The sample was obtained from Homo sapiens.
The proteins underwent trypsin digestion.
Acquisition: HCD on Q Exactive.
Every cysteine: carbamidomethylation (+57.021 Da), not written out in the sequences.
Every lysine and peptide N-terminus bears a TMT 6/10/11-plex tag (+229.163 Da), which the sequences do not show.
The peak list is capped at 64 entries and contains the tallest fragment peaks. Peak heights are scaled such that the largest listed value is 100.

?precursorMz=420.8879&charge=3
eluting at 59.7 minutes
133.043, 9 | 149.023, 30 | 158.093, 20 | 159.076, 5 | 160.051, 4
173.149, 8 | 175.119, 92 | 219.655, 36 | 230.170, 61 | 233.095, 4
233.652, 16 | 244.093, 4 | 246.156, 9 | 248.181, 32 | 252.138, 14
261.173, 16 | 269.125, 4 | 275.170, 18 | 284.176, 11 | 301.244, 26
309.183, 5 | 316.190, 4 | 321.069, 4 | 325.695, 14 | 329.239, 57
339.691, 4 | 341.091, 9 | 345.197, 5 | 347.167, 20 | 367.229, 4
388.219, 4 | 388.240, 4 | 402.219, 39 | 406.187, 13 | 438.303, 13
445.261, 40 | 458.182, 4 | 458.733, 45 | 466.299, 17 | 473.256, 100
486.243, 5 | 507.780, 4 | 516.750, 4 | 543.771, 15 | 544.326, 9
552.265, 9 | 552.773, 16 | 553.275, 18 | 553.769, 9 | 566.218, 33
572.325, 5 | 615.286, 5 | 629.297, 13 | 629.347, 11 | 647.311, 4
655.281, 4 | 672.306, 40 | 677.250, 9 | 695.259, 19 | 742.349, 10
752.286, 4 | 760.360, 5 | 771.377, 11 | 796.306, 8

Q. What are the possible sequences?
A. DGAVGERGDR
Confidence in the match: 99%

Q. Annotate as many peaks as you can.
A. y1 = 175.119 | y3 = 347.167 | y4++ = 252.138 | y9++ = 458.733 | b1 = 345.197 | b2 = 402.219 | b3 = 473.256 | b4 = 572.325 | b5 = 629.347 | b9++ = 543.771 | y1-NH3 = 158.093 | y4-NH3 = 486.243 | y5-NH3 = 615.286 | y6-NH3 = 672.306 | y7-NH3 = 771.377 | a3 = 445.261 | a4 = 544.326 | tag ion = 230.170

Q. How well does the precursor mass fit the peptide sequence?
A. Taking 420.8880 as the calculated m/z, the error equals -0.2 ppm.

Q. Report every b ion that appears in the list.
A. b1, b2, b3, b4, b5 and b9.

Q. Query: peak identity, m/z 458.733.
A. The annotation at m/z 458.733 is y9++, which stands for the last 9 residues (GAVGERGDR), charge 2+.